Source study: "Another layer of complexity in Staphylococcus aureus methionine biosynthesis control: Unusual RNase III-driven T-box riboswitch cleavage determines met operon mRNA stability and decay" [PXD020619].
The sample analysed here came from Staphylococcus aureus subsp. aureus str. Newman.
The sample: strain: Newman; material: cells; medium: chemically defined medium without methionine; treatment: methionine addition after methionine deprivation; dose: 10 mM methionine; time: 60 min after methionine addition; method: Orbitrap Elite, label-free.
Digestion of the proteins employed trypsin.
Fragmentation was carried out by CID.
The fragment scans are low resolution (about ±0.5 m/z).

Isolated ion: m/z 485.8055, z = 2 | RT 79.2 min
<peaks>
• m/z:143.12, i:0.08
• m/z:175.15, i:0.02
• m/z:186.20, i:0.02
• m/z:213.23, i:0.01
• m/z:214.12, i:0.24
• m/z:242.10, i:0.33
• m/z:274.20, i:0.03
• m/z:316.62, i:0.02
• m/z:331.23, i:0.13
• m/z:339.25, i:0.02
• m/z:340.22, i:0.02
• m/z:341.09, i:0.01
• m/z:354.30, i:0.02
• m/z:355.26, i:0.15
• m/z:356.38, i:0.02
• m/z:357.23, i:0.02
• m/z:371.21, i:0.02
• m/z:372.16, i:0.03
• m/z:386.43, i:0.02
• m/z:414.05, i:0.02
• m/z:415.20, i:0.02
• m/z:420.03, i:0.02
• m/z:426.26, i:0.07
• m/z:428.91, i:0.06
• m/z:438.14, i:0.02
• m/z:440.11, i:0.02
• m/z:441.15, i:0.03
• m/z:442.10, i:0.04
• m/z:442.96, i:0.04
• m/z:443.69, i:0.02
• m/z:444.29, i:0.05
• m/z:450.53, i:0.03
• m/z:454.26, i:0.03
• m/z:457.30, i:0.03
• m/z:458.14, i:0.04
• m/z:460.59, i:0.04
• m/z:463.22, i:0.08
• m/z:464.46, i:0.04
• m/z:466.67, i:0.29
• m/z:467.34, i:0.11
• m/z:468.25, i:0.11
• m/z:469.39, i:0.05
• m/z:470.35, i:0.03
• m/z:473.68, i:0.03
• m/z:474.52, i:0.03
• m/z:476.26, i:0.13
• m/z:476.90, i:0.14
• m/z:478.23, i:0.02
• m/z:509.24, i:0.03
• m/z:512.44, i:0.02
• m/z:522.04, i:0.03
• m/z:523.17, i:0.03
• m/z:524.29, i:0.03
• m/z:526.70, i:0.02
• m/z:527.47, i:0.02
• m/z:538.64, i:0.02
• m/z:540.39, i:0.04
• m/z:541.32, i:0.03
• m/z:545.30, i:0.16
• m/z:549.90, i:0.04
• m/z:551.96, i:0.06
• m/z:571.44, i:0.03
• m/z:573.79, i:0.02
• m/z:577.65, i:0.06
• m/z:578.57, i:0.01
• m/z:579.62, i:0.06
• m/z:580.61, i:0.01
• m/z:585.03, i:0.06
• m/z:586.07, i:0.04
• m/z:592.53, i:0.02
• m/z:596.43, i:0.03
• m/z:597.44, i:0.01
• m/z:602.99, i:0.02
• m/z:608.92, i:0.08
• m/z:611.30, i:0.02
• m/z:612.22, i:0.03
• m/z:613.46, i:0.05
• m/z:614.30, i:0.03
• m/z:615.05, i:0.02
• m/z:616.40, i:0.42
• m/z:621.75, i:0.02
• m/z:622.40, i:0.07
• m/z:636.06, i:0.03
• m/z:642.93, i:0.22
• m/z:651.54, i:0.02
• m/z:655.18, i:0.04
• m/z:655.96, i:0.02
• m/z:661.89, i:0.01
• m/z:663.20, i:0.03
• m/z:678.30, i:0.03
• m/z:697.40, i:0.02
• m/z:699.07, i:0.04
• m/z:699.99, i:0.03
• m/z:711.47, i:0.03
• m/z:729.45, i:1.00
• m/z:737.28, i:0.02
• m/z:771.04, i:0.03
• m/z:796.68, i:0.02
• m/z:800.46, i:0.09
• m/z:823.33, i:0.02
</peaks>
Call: (+57.02)-LAIATLGVR
Match probability: 0.70
Alternatives: something else 0.30
Fragment annotation: y7 729.45; y6 616.40; b2 242.10; a2 214.12; y5 545.30; b3 355.26; prec-H2O^2+ 476.90; y3 331.23; y8 800.46; a1 143.12; b4 426.26; b6-H2O 622.40; y4 444.29; y7-H2O 711.47; y2 274.20; b7 697.40; y1 175.15; b3 isotope 356.38